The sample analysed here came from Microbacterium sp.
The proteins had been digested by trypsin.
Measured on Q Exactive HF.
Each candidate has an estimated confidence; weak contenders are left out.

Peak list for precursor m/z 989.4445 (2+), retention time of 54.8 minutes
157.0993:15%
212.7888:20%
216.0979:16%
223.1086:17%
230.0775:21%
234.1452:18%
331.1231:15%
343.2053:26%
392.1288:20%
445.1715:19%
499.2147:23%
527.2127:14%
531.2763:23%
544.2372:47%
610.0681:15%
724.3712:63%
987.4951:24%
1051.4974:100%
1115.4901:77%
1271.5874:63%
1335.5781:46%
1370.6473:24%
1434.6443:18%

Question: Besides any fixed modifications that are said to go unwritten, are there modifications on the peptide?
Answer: Yes. Present: oxidation on M10 and oxidation on M11.

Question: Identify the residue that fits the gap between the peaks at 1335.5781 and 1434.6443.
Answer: The match is valine (V): gap 99.0662, residue mass 99.0684.

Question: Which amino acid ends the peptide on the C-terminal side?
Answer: Residue: lysine (K).

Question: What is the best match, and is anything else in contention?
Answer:
  TNDNVVGYPM[+15.9949]M[+15.9949]PVYMSK - 0.99

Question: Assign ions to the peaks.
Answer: b2 (216.10); int(ND) (230.08); y2 (234.15); b3 (331.12); int(PM[+15.9949]M[+15.9949]) (392.13); b4 (445.17); b5-NH3 (527.21); b5 (544.24); y6 (724.37); y9-CH4SO (1051.50); y9 (1115.49); y11-CH4SO (1271.59); y11 (1335.58); y12-CH4SO (1370.65); y12 (1434.64)

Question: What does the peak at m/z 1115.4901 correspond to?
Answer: The annotation at m/z 1115.4901 is y9, which stands for the last 9 residues (PMMPVYMSK), charge 1+.

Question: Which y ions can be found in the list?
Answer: y2, y6, y9, y11 and y12.